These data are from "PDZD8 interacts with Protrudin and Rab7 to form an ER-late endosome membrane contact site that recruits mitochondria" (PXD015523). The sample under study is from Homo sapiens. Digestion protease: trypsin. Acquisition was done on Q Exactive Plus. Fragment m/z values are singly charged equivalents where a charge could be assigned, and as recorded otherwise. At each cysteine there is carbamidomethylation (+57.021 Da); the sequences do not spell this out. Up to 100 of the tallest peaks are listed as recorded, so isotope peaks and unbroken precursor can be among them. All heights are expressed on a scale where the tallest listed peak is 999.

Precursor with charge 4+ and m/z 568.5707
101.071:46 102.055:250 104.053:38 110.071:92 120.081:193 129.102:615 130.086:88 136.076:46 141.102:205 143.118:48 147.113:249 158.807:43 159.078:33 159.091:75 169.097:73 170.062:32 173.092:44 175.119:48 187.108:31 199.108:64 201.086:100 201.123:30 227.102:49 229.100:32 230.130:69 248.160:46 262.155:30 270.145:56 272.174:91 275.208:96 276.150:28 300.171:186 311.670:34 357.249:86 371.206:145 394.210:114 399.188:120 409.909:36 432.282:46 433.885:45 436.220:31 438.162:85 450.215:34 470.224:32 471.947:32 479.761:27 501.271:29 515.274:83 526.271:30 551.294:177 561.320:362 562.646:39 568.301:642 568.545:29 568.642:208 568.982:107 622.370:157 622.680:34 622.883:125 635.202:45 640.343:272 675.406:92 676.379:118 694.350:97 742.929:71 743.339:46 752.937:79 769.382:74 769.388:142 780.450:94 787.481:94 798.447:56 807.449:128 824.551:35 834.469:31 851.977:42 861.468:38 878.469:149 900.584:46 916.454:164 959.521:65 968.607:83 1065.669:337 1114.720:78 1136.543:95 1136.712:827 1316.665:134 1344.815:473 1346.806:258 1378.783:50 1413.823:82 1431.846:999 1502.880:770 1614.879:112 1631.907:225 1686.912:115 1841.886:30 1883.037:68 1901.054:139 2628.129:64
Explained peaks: 147.113 is y1 | 275.208 is y2 | 900.584 is y8 | 1114.720 is y10 | 1344.815 is y12 | 1431.846 is y13 | 1502.880 is y14 | 1631.907 is y15 | 851.977 is y16²⁺ | 1901.054 is y18 | 300.171 is b2 | 371.206 is b3 | 640.343 is b6 | 769.388 is b7 | 129.102 is y1-H2O | 130.086 is y1-NH3 | 1413.823 is y13-H2O | 742.929 is y14-H2O²⁺ | 1614.879 is y15-NH3 | 807.449 is y15-H2O²⁺ | 1883.037 is y18-H2O | 551.294 is b5-H2O | 272.174 is a2 | 270.145 is int. APT | 399.188 is int. PTAE | 470.224 is int. PTAEA | 102.055 is Imm-E | 159.091 is Imm-W
Plausible peptides:
* IWAPTAEASTELTGLKDVIKK	0.99
Modified residues: none; Chemical formula: C103H171N25O32; Theoretical neutral mass: 2270.2522 Da; Share of listed intensity explained: 45%; Source protein: DDB1- and CUL4-associated factor 8 (DCAF8, Q5TAQ9); Residues: 504-524; Precursor neutral mass: 2270.254 Da; Residues whose order the peaks leave open: I1-W2, P4-T5, T10-E11, L12-T13, G14-I19